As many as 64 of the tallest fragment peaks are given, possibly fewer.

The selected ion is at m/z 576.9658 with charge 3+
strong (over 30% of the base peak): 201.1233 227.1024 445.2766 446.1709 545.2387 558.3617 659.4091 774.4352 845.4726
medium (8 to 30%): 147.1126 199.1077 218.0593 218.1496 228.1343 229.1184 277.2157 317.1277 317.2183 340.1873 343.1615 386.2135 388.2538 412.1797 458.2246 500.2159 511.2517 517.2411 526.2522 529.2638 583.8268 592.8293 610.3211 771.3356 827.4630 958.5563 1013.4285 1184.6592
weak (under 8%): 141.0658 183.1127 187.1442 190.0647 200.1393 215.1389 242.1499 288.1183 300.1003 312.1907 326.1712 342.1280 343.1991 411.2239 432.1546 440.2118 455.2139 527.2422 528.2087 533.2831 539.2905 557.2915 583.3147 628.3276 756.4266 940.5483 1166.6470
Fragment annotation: 147.11 = y1 +K, 218.15 = y2 +A, 317.22 = y3 +V, 388.25 = y4 +A, 445.28 = y5 +G, 558.36 = y6 +L, 659.41 = y7 +T, 774.44 = y8 +D, 845.47 = y9 +A, 958.56 = y10 +I, 1184.66 = y12 +PE, 592.83 = y12 2+, 229.12 = b2 +DL, 343.16 = b3 +N, 446.17 = b4 +C, 545.24 = b5 +V, 771.34 = b7 +PE, 200.14 = y2-H2O, 756.43 = y8-H2O, 827.46 = y9-H2O, 940.55 = y10-H2O, 1166.65 = y12-H2O, 583.83 = y12-H2O 2+, 528.21 = b5-NH3, 201.12 = a2, 517.24 = a5, 187.14 = int(TL-CO), 190.06 = int(NC-CO), 199.11 = int(PE-CO), 215.14 = int(TL), 218.06 = int(NC), 227.10 = int(PE), 228.13 = int(LN), 242.15 = int(LGA), 288.12 = int(ADT), 317.13 = int(NCV), 326.17 = int(VPE), 340.19 = int(PEI), 343.20 = int(TLGA), 411.22 = int(PEIA), 526.25 = int(PEIAD)
Candidate: DLNCVPEIADTLGAVAK (prob. 0.99)
Calculated mass: 1727.8764 Da
Precursor mass error: -0.5 ppm
Backbone bonds with an ion: 14 of 16
Measured neutral mass: 1727.876 Da

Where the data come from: This sample is of Rattus norvegicus origin. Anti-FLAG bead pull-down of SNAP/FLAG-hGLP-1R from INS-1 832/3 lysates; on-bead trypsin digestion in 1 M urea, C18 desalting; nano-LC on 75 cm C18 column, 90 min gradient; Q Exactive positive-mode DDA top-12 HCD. Proteolytic enzyme: trypsin. Data were collected with HCD fragmentation on Q Exactive.